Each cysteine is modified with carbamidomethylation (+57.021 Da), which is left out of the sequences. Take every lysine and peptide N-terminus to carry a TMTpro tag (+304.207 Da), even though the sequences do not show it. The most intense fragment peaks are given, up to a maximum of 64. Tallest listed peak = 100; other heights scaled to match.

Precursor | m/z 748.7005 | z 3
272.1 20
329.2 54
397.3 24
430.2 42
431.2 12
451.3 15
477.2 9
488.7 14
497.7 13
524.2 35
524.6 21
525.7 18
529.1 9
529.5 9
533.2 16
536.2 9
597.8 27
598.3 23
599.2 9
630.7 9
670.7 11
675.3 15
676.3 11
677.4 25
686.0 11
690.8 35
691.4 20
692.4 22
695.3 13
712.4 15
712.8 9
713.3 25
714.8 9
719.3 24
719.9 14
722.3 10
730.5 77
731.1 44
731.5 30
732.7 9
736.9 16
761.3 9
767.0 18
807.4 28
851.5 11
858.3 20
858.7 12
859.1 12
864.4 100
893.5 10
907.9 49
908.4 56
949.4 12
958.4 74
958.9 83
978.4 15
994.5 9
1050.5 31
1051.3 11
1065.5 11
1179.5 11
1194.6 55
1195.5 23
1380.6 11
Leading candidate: WSVSETAEWGDYVTGPR
Probability correct: 99%
Formula: C95[13C]7H147N23[15N]2O32
Mass error: -1.0 ppm
Explained intensity: 50%
Bonds covered: 12 of 16
Protein match: Ketol-acid reductoisomerase (NADP(+)) (ilvC, A0ABY3WLM2)
Organism: Streptomyces formicae
Precursor neutral mass: 2243.080 Da
Marked peaks: [(272.1, "y2"), (329.2, "y3"), (430.2, "y4"), (431.2, "y4 13C"), (529.1, "y5"), (597.8, "b8^2"), (675.3, "y6-NH3"), (677.4, "b3"), (690.8, "b9^2"), (692.4, "y6"), (719.3, "b10^2"), (807.4, "y7"), (858.3, "b12^2"), (864.4, "y8"), (893.5, "b5"), (908.4, "b13^2"), (949.4, "b14-H2O^2"), (958.9, "b14^2"), (994.5, "b6"), (1050.5, "y9"), (1051.3, "y9 13C"), (1065.5, "b7"), (1179.5, "y10"), (1194.6, "b8"), (1195.5, "b8 13C"), (1380.6, "b9")]

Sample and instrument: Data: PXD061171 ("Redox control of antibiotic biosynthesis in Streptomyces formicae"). The sample analysed here came from Streptomyces formicae. Recorded for this sample: material: whole-cell biomass; medium: SFM agar; time: 5 days growth. Enzymatic digestion was performed using trypsin. Peptides were fragmented with CID and the spectra were recorded on Orbitrap Eclipse. Fragment m/z values are accurate only to about 0.5.